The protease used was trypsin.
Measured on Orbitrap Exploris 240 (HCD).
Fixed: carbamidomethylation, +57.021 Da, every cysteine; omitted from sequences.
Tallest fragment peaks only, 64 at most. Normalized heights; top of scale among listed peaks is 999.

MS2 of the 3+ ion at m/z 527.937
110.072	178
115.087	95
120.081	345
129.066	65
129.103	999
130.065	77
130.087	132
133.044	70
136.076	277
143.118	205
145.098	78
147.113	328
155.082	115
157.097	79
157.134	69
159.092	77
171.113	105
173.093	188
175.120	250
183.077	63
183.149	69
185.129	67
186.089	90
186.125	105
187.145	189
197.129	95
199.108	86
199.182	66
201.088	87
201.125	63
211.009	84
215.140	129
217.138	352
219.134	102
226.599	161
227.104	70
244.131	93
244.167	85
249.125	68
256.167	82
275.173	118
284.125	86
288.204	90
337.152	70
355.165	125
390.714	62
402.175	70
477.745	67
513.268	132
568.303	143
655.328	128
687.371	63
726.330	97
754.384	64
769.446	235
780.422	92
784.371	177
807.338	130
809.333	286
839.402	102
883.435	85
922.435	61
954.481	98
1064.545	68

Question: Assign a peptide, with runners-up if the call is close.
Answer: EATAALAAVESQQHR
Confidence: 99%

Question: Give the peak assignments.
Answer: {"110.07": "immonium H", "173.09": "a2", "175.12": "y1", "183.08": "b2-18", "201.09": "b2", "244.13": "internal-ATA", "256.17": "internal-AAL", "284.13": "b3-18", "355.17": "b4-18", "477.75": "y8^2+", "513.27": "y9^2+", "568.30": "y4", "655.33": "y5", "780.42": "b9-18", "784.37": "y6", "883.44": "y7", "954.48": "y8"}

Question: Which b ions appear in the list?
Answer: b2.

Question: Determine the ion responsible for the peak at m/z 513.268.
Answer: The ion y9^2+ accounts for m/z 513.268: the last 9 residues (AAVESQQHR), charge 2+.